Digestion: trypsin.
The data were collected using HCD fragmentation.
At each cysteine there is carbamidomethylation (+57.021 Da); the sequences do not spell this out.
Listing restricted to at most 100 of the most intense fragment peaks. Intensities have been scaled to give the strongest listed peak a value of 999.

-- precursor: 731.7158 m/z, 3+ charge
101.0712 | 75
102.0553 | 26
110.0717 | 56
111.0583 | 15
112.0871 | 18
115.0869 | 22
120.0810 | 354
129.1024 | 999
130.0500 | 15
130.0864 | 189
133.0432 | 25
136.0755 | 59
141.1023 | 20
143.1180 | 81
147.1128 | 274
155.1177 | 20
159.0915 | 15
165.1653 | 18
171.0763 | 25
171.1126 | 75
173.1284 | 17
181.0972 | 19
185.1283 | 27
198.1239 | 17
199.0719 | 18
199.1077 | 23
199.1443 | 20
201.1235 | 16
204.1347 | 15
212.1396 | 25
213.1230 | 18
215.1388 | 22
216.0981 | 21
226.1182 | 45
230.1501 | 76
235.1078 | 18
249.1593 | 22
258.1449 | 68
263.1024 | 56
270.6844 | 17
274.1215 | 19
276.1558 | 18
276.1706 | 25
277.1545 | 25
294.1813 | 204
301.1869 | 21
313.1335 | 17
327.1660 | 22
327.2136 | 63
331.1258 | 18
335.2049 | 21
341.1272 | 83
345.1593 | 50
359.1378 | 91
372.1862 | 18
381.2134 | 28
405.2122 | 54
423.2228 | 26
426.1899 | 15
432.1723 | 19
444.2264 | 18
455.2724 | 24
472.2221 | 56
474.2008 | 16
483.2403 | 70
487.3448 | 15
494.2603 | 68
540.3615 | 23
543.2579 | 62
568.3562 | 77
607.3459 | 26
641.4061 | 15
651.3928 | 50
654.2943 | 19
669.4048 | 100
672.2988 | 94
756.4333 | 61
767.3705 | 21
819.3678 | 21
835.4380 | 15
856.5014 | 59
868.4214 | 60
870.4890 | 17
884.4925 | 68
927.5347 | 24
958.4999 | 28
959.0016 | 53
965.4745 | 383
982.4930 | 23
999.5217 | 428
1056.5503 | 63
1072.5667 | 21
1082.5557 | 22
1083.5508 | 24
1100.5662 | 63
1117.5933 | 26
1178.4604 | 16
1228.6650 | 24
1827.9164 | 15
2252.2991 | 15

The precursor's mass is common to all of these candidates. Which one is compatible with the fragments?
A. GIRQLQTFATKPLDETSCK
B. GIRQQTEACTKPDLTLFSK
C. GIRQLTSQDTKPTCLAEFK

C
Matches among the b and y ions: 5 for A, 5 for B and 20 for C.

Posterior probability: 0.99
Fragment assignments: 129.1024 [y1-H2O+]; 999.5217 [b9+]; 965.4745 [y8+]; 120.0810 [imm(F)]; 147.1128 [y1+]; 294.1813 [y2+]; 130.0864 [y1-NH3+]; 669.4048 [b6+]; 672.2988 [int. PTCLAE]; 359.1378 [int. PTC]; 341.1272 [int. PTC-H2O]; 143.1180 [a2+]; 568.3562 [b5+]; 230.1501 [int. TK]; 171.1126 [b2+]; 101.0712 [imm(Q)]; 483.2403 [y8++]; 494.2603 [y4+]; 884.4925 [b8+]; 1100.5662 [b10+]; 327.2136 [b3+]; 543.2579 [int. PTCLA]; 756.4333 [b7+]; 868.4214 [y7+]; 856.5014 [a8+]; 472.2221 [int. PTCL]; 405.2122 [y3-H2O+]; 651.3928 [b6-H2O+]; 345.1593 [int. CLA]; 185.1283 [int. LA]; 607.3459 [y5+]; 423.2228 [y3+]; 102.0553 [imm(E)]; 277.1545 [y2-NH3+]; 276.1706 [b5-NH3++]; 133.0432 [imm(C(cam))]; 212.1396 [int. TK-H2O]; 1228.6650 [b11+]; 1083.5508 [b10-NH3+]; 455.2724 [b4+]; 982.4930 [b9-NH3+]; 540.3615 [a5+]; 199.1077 [int. PT]; 215.1388 [int. LT]; 1082.5557 [b10-H2O+]; 1072.5667 [a10+]; 767.3705 [y6+]; 335.2049 [b6++]; 216.0981 [int. SQ]; 181.0972 [int. PT-H2O]; 274.1215 [int. CL]; 432.1723 [int. TSQD]; 331.1258 [int. SQD]; 112.0871 [imm(R-NH3)]; 474.2008 [int. CLAE]; 641.4061 [a6+]